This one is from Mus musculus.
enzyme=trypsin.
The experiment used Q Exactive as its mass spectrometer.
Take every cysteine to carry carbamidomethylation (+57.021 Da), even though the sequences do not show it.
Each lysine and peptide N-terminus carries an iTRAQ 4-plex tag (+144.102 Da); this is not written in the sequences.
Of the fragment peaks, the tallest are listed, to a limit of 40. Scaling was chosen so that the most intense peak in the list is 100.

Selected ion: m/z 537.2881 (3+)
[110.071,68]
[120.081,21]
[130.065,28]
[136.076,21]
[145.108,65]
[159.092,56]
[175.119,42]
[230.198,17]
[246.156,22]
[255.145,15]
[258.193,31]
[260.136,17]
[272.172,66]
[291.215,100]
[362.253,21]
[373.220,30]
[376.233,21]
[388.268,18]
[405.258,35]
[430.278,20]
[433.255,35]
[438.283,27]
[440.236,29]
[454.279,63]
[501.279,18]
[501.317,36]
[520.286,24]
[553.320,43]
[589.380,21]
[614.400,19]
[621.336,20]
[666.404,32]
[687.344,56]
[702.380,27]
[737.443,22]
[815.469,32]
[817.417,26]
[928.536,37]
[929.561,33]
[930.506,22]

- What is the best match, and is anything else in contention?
  EVQADWAIIHQR [0.99]

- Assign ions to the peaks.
  175.119 y1 | 440.236 y3 | 553.320 y4 | 666.404 y5 | 737.443 y6 | 373.220 b2 | 501.279 b3 | 687.344 b5 | 246.156 a1 | 110.071 H immonium | 159.092 W immonium | 145.108 whole tag

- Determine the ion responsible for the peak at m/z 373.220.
  m/z: 373.220 | Ion: b2 | Description: the first 2 residues (EV), charge 1+

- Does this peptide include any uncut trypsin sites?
  No site was missed.

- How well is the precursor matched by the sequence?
  Expected m/z 537.2904; deviation -4.3 ppm.